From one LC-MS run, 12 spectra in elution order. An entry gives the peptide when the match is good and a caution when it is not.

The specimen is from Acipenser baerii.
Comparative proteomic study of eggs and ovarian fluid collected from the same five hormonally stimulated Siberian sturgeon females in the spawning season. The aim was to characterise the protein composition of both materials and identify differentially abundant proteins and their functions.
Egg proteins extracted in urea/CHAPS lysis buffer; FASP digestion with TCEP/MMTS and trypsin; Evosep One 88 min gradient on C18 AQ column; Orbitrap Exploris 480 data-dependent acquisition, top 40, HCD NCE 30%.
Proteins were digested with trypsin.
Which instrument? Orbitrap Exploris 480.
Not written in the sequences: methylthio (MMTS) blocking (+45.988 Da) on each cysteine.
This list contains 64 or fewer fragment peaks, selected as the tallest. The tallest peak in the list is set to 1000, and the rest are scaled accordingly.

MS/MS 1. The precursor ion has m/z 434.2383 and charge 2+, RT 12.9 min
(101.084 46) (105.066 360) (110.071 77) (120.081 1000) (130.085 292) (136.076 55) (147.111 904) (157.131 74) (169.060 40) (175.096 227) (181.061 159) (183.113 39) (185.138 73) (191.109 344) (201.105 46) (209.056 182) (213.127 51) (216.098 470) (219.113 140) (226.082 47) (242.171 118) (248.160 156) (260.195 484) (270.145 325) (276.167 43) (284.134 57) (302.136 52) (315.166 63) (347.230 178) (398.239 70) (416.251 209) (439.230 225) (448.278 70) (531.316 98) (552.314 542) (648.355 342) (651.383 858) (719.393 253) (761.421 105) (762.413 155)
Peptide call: FAAETVTK with an M+1 precursor
Confidence: 0.99
Monoisotopic mass: 865.4545 Da
Intensity explained: 38%
Observed mass: 866.462 Da (M+1 peak)
Order not shown by the fragments: A3-E4
Explained peaks: y1 147.111, y2 248.160, y3 347.230, y4 448.278, y6 648.355, y7 719.393, b2 219.113, y1-NH3 130.085, b2-H2O 201.105, AET internal 302.136, imm(F) 120.081

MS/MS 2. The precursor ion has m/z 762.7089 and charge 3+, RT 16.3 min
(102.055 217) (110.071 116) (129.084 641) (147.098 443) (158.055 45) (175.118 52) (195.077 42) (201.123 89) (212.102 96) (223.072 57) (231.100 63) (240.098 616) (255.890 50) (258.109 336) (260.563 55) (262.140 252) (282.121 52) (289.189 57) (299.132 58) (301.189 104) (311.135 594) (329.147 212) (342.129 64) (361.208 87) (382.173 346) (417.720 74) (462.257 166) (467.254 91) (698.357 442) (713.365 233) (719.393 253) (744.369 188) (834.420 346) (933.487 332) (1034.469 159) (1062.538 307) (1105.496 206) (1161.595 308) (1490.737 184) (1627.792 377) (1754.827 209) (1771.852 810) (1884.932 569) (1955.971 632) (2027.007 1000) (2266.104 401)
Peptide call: EQAALGSHGNSAVEVDKETVDK with an M+2 precursor
Confidence: 0.99
Monoisotopic mass: 2283.0979 Da
Intensity explained: 75%
Protein match: F-box/WD repeat-containing protein 5 (EOD39_20491, A0A444UVB2)
Protein positions: 482-503
Observed mass: 2285.105 Da (M+2 peak)
Order not shown by the fragments: E1-Q2, G6-S7, G9-A12, K17-E18, D21-K22
Explained peaks: y2 262.140, y3 361.208, y4 462.257, y6 719.393, y7 834.420, y7++ 417.720, y8 933.487, y8++ 467.254, y9 1062.538, y10 1161.595, y14 1490.737, y15 1627.792, y17 1771.852, y18 1884.932, y19 1955.971, y20 2027.007, b2 258.109, b3 329.147, y17-NH3 1754.827, b2-H2O 240.098, b3-H2O 311.135, b4-H2O 382.173, b11-H2O 1034.469, b12-H2O 1105.496, a1 102.055, TV internal 201.123, ET internal 231.100, GSH internal 282.121, imm(H) 110.071

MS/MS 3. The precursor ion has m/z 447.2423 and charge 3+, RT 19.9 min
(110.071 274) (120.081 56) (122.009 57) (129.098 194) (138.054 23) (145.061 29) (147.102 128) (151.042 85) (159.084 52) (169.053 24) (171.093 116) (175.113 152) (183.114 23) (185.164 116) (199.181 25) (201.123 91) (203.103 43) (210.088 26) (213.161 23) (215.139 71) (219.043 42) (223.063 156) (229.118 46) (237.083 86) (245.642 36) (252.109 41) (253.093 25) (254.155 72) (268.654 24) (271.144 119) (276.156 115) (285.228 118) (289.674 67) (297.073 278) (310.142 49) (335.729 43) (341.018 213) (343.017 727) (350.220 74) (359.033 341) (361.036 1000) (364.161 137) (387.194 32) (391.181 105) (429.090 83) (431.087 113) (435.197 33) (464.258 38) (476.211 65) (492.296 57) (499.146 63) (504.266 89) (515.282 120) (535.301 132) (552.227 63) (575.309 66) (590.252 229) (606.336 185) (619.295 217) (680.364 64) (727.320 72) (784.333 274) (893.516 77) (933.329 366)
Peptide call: IVHNAAIDIDEK with an M+2 precursor
Confidence: 0.99
Monoisotopic mass: 1336.6987 Da
Intensity explained: 17%
Observed mass: 1338.705 Da (M+2 peak)
Order not shown by the fragments: I1-V2, E11-K12
Explained peaks: y2 276.156, y3 391.181, y4 504.266, y5 619.295, b2 213.161, b3 350.220, b4 464.258, b5 535.301, b6 606.336, a2 185.164, imm(H) 110.071

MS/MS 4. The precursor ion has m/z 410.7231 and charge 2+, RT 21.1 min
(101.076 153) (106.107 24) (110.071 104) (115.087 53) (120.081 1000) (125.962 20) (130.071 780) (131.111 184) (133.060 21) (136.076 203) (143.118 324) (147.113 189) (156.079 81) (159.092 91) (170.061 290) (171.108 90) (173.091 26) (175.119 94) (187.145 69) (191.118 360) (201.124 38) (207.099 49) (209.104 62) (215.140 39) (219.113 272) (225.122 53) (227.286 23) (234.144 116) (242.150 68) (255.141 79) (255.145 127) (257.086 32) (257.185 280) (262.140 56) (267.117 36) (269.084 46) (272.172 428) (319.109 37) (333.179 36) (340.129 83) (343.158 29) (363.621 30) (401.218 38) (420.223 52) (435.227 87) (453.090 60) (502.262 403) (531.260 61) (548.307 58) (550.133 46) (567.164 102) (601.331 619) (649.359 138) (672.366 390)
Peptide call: FAVTEPR with an M+1 precursor
Confidence: 0.99
Monoisotopic mass: 818.4287 Da
Intensity explained: 46%
Observed mass: 819.432 Da (M+1 peak)
Order not shown by the fragments: none
Explained peaks: y1 175.119, y2 272.172, y3 401.218, y4 502.262, y5 601.331, y6 672.366, b2 219.113, y2-NH3 255.145, a2 191.118, VT internal 201.124, imm(F) 120.081

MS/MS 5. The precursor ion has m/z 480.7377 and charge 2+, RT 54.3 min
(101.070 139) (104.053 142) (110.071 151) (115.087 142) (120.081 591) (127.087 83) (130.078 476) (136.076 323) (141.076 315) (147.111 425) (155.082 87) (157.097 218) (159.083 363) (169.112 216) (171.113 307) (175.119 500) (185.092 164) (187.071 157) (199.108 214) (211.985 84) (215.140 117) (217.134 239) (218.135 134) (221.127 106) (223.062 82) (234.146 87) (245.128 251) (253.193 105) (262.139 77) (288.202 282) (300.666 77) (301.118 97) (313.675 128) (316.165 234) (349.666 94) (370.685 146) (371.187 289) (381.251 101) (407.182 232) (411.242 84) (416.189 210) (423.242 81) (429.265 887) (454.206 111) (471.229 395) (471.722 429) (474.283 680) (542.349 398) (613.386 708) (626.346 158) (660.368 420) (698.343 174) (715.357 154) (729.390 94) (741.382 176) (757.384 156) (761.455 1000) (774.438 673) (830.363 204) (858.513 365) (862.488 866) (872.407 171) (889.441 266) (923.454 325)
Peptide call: AN[Deamidated]NWWLR
Confidence: 0.98
Monoisotopic mass: 959.4614 Da
Mass error: -0.5 ppm
Intensity explained: 16%
Observed mass: 959.461 Da
Order not shown by the fragments: none
Explained peaks: y1 175.119, y2 288.202, y3 474.283, y4 660.368, y6 889.441, b2 187.071, b3 301.118, y5-NH3 757.384, y6-NH3 872.407

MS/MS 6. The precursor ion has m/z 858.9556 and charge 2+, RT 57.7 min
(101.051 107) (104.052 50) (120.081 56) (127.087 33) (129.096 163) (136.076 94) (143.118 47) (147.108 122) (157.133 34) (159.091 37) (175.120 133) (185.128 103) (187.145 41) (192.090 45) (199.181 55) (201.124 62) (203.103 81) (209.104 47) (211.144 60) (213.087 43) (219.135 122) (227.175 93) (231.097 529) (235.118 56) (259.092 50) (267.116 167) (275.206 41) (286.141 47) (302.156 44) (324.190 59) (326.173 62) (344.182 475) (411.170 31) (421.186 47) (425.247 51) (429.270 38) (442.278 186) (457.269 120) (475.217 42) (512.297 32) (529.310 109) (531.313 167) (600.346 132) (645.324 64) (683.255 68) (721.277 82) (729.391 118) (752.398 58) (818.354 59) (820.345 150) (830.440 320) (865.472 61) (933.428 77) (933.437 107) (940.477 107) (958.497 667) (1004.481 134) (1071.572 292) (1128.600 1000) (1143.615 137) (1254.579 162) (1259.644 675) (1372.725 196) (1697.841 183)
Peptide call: TELLMGIQTEASPGIR with an M+1 precursor
Confidence: 0.99
Monoisotopic mass: 1714.8924 Da
Intensity explained: 64%
Observed mass: 1715.897 Da (M+1 peak)
Order not shown by the fragments: T1-E2, P13-I15
Explained peaks: y1 175.120, y4 442.278, y5 529.310, y6 600.346, y7 729.391, y8 830.440, y9 958.497, y10 1071.572, y11 1128.600, y12 1259.644, y13 1372.725, b2 231.097, b3 344.182, b4 457.269, b6 645.324, y4-NH3 425.247, y9-H2O 940.477, b2-H2O 213.087, b3-H2O 326.173, a2 203.103, a4 429.270, LL-CO internal 199.181, LL internal 227.175, LMG internal 302.156, imm(M) 104.052

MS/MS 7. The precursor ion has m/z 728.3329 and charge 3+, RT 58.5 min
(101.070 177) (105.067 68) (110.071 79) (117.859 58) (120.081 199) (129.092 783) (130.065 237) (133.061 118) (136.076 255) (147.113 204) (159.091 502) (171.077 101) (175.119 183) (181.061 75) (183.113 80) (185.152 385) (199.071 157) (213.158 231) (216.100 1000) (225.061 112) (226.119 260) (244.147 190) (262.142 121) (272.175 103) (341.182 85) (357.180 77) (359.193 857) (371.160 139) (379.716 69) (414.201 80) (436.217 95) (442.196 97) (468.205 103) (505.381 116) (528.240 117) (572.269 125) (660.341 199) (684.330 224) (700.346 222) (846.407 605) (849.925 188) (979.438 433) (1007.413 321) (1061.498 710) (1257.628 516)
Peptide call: TNVCDKNWISQGEGLMPDK with an M+2 precursor
Confidence: 0.90
Monoisotopic mass: 2179.9700 Da
Intensity explained: 45%
Protein match: S-(hydroxymethyl)glutathione dehydrogenase (AOXY_G467, A0AAD8LV31)
Protein positions: 106-124
Observed mass: 2181.977 Da (M+2 peak)
Order not shown by the fragments: T1-N2, V3-W8, S10-Q11, G12-E13, G14-M16
Explained peaks: y1 147.113, y2 262.142, y3 359.193, y6 660.341, y8 846.407, y10 1061.498, b2 216.100, b8 1007.413, y3-H2O 341.182, b2-NH3 199.071, GEGL internal 357.180, imm(Q) 101.070, imm(W) 159.091

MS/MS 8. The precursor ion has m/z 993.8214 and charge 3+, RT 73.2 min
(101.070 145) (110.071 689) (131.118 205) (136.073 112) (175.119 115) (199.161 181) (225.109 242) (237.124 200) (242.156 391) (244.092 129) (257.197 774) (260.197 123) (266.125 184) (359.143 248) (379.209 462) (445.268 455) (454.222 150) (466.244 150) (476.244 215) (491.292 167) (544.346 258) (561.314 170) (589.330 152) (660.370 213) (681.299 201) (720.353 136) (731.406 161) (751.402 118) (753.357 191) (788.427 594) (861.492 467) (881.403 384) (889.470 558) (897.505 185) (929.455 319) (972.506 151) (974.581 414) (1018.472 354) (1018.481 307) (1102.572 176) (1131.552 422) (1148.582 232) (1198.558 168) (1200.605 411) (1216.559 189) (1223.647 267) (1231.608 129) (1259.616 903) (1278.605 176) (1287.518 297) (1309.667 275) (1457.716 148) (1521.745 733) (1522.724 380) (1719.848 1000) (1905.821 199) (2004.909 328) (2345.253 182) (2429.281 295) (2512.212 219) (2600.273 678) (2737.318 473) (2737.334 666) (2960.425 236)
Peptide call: IQHSITAQDHQPTPDSCVISMVVGQLK with an M+1 precursor
Confidence: 0.99
Monoisotopic mass: 2977.4460 Da
Intensity explained: 45%
Observed mass: 2978.442 Da (M+1 peak)
Order not shown by the fragments: I1-Q2, I5-A7, Q8-H10, P12-T13, P14-D15, S16-C17, S20-V22, V23-Q25, L26-K27
Explained peaks: y2 260.197, y5 544.346, y8 861.492, y9 974.581, y12 1309.667, y14 1521.745, y16 1719.848, y24 2600.273, y25 2737.318, b3 379.209, b4 466.244, b7 751.402, b10 1131.552, b11 1259.616, b13 1457.716, b17 1905.821, b18 2004.909, b4-NH3++ 225.109, b5-H2O 561.314, b13-H2O++ 720.353, QD internal 244.092, QH internal 266.125, imm(Q) 101.070, imm(H) 110.071

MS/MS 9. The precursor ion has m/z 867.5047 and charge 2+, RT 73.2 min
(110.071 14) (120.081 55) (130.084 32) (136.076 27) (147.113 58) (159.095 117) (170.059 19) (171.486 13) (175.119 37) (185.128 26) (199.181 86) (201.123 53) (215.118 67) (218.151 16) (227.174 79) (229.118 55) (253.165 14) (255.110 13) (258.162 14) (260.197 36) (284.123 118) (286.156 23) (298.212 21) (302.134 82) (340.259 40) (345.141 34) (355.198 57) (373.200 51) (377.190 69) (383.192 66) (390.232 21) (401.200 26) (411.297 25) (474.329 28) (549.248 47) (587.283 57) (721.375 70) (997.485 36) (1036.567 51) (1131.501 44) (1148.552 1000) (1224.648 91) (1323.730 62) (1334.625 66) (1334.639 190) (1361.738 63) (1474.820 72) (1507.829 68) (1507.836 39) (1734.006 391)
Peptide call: IILAVTSPNTIDTLIK and a sodium ion in place of a proton (+21.982 Da), position not fixed by the fragments
Confidence: 0.90
Protein match: Vitellogenin (E1AW13)
Protein positions: 1419-1434
Observed mass: 1732.995 Da
Explained peaks: y1 147.113, y2 260.197, y4 474.329, y9 1036.567, y11 1224.648, y14 1507.836, b2 227.174, b3 340.259, b4 411.297, b13 1361.738, b14 1474.820, a2 199.181, parent 1734.006

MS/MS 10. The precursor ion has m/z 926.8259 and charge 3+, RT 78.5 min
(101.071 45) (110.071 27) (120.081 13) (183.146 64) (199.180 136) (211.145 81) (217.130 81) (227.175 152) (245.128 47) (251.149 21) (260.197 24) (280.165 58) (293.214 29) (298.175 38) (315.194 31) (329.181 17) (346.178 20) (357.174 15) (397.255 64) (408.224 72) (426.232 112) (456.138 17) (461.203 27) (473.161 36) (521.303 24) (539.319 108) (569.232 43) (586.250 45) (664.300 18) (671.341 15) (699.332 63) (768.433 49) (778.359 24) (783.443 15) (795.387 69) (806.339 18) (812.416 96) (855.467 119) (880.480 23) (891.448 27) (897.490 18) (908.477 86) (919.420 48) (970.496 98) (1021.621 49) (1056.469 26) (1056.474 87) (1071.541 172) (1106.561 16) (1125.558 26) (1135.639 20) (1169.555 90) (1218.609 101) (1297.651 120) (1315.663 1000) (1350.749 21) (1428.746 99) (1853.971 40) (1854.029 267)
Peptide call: LLIN[Deamidated]NNEIPLSQLPFTDSSGNIHIK
Confidence: 0.40
Lower-ranked matches: LLINN[Deamidated]NEIPLSQLPFTDSSGNIHIK (prob. 0.35); LLINNN[Deamidated]EIPLSQLPFTDSSGNIHIK (prob. 0.15)
Observed mass: 2777.456 Da
Explained peaks for the leading candidate: y2 260.197, y3 397.255, y7 768.433, y8 855.467, y9 970.496, y10 1071.541, y11 1218.609, y12 1315.663, y13 1428.746, y17 1853.971, b2 227.175, b7 812.416, b10 1135.639, y12-H2O 1297.651, b7-NH3 795.387, b8-NH3 908.477, a2 199.180, IP internal 211.145, PF internal 245.128, IH internal 251.149, PLS-H2O internal 280.165, PLS internal 298.175, LSQ internal 329.181, PFT internal 346.178, NEI internal 357.174, PLSQ internal 426.232, PFTD internal 461.203, N[Deamidated]NNE internal 473.161, PLSQL internal 539.319, imm(Q) 101.071, imm(H) 110.071, imm(F) 120.081

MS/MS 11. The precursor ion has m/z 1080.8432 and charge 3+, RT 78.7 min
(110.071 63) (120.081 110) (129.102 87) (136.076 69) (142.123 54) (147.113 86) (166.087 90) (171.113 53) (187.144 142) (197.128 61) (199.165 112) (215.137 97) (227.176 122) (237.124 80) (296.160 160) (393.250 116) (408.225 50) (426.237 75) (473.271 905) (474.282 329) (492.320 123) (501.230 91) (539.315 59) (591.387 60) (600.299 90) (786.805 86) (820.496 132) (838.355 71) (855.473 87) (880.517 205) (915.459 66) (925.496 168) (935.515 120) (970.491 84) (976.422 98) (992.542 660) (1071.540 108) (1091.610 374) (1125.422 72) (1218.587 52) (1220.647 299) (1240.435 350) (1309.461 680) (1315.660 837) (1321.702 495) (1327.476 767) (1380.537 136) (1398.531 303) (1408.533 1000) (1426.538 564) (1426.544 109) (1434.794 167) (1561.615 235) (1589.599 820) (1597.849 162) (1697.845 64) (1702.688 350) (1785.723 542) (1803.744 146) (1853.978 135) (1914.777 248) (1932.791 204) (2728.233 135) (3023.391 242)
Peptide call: LTPPTPEEMGHCDSVYLTEVGDTQVVVFK with an M+3 precursor
Confidence: 0.99
Monoisotopic mass: 3236.5080 Da
Intensity explained: 32%
Protein match: T-complex protein 1 subunit theta (CCT8, A0AAD8G4Y2)
Protein positions: 336-364
Observed mass: 3239.508 Da (M+3 peak)
Order not shown by the fragments: L1-T2, P3-T5, P6-V15, T23-Q24, V27-F28
Explained peaks: y1 147.113, y3 393.250, y3++ 197.128, y4 492.320, y5 591.387, y7 820.496, y8 935.515, y9 992.542, y10 1091.610, y11 1220.647, y12 1321.702, y13 1434.794, y14 1597.849, y24 2728.233, y27 3023.391, b2 215.137, b16 1803.744, y1-H2O 129.102, b16-H2O 1785.723, a2 187.144, TPP internal 296.160, imm(H) 110.071, imm(F) 120.081, imm(Y) 136.076

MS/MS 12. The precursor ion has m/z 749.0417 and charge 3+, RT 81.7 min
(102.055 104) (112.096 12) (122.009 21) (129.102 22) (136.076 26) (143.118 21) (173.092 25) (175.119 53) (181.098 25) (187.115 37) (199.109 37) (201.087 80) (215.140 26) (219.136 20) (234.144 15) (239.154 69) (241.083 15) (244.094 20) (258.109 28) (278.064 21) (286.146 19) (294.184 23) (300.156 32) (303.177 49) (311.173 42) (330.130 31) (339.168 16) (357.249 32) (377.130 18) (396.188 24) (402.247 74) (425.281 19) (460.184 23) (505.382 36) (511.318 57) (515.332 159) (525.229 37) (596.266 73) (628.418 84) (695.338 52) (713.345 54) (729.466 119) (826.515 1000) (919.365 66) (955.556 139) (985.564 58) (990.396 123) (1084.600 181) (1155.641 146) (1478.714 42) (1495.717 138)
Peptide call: EGGLGEAVCGAVAEEPTILVQR with an M+1 precursor
Confidence: 0.99
Monoisotopic mass: 2243.0926 Da
Intensity explained: 80%
Observed mass: 2244.103 Da (M+1 peak)
Order not shown by the fragments: E1-G3, L4-V8, C9-G10
Explained peaks: y1 175.119, y2 303.177, y3 402.247, y4 515.332, y5 628.418, y6 729.466, y7 826.515, y8 955.556, y9 1084.600, y10 1155.641, b3 244.094, b8 713.345, b10 919.365, b11 990.396, y2-NH3 286.146, b4-H2O 339.168, b5-H2O 396.188, b6-H2O 525.229, b7-H2O 596.266, b8-H2O 695.338, a1 102.055, EA-CO internal 173.092, PT-H2O internal 181.098, PT internal 199.109, EA internal 201.087, TI internal 215.140, GEA internal 258.109, CGA internal 278.064, LGE internal 300.156, AEE internal 330.130, AVCG internal 377.130